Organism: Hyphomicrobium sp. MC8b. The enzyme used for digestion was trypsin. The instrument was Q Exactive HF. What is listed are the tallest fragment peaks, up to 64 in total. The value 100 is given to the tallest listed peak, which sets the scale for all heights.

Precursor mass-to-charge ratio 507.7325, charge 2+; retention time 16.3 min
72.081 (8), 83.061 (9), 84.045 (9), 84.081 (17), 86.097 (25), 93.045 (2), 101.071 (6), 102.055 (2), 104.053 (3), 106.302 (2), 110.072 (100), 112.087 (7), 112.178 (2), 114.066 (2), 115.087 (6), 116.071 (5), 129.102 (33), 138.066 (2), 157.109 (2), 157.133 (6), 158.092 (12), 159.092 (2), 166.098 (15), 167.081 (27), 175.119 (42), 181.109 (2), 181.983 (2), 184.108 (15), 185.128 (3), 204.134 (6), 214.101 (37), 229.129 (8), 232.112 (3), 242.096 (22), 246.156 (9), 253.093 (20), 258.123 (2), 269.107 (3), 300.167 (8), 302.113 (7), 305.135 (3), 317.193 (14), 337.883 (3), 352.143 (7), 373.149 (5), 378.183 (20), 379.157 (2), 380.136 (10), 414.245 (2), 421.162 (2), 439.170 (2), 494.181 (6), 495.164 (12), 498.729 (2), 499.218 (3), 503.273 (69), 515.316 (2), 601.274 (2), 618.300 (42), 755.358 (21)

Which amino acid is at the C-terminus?
Arginine (R)

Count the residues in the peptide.
Residue count: 8.

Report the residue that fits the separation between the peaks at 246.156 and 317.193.
The gap is 71.037, which matches alanine (A), residue mass 71.037.

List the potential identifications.
QMHDWAAR, 0.99

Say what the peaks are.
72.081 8 none
83.061 9 none
84.045 9 immonium Q-NH3
84.081 17 none
86.097 25 none
93.045 2 none
101.071 6 a1
102.055 2 none
104.053 3 immonium M
106.302 2 none
110.072 100 immonium H
112.087 7 immonium R-NH3
112.178 2 none
114.066 2 none
115.087 6 none
116.071 5 none
129.102 33 none
138.066 2 none
157.109 2 y1-H2O
157.133 6 none
158.092 12 y1-NH3
159.092 2 immonium W
166.098 15 none
167.081 27 none
175.119 42 y1
181.109 2 none
181.983 2 none
184.108 15 none
185.128 3 none
204.134 6 none
214.101 37 none
229.129 8 y2-NH3
232.112 3 a2
242.096 22 b2-H2O
246.156 9 y2
253.093 20 int. HD
258.123 2 int. WA
269.107 3 int. MH
300.167 8 y3-NH3
302.113 7 int. DW
305.135 3 none
317.193 14 y3
337.883 3 none
352.143 7 none
373.149 5 int. DWA
378.183 20 y6++
379.157 2 b3-H2O
380.136 10 b3-NH3
414.245 2 none
421.162 2 none
439.170 2 int. HDW
494.181 6 b4-H2O
495.164 12 b4-NH3
498.729 2 parent-H2O++
499.218 3 parent-NH3++
503.273 69 y4
515.316 2 none
601.274 2 y5-NH3
618.300 42 y5
755.358 21 y6

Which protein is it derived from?
(2S)-methylsuccinyl-CoA dehydrogenase (SAMN04488557_0101, A0A1I7MTN7, Hyphomicrobium facile), residues 74 to 81.

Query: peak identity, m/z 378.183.
m/z 378.183 = y6++; the last 6 residues (HDWAAR), charge 2+.